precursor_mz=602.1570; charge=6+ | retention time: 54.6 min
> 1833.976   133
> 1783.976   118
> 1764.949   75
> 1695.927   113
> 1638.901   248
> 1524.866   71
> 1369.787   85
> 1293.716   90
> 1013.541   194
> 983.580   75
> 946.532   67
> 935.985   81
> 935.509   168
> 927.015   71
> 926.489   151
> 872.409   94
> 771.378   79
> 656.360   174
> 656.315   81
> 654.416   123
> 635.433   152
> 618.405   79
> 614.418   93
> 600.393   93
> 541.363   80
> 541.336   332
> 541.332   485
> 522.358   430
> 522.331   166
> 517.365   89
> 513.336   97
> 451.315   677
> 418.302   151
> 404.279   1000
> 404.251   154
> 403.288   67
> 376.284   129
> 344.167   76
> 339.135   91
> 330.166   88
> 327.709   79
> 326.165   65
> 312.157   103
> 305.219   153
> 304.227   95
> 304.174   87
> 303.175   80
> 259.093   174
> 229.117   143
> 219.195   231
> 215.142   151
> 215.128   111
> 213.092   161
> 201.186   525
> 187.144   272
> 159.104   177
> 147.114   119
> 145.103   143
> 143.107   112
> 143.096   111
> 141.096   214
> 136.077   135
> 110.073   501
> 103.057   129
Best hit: (itraq8)-VHILTDGRDVLDGSSVGFVETLENDLAK(itraq8), probability 0.90
Mods: an iTRAQ 8-plex tag on the N-terminus and an iTRAQ 8-plex tag on K28
Calculated monoisotopic mass: 3606.9355 Da
Matched intensity: 47%
Backbone bonds with an ion: 12 of 27
Protein's organism: Arachis hypogaea
Neutral mass: 3606.898 Da
Stretches of unproven order: L4-D6, G7-D9, V10-D12, V16-G17, F18-D25
Fragment ions: 110.073 (H immonium), 229.117 (int(LD)), 327.709 (b(3)^2), 330.166 (int(LTD)), 376.284 (a(1)), 404.279 (b(1)), 451.315 (y(1)), 513.336 (a(2)), 522.358 (y(2)), 541.336 (b(2)), 618.405 (y(3)-NH3), 635.433 (y(3)), 654.416 (b(3)), 656.360 (b(9)^2), 926.489 (b(15)-H2O^2), 935.509 (b(15)^2), 983.580 (b(6)), 1013.541 (b(17)^2), 1293.716 (b(9)-H2O), 1638.901 (b(12)), 1695.927 (b(13)), 1764.949 (b(14)-H2O)

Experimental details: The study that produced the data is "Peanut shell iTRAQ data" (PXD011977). Sample from Arachis hypogaea. The sample: run type: fraction series; material: shell; extract: high-pH reversed-phase peptide fraction; itraq channels: mixed treatment conditions. For digestion, trypsin was used. Acquisition was done on TripleTOF 5600.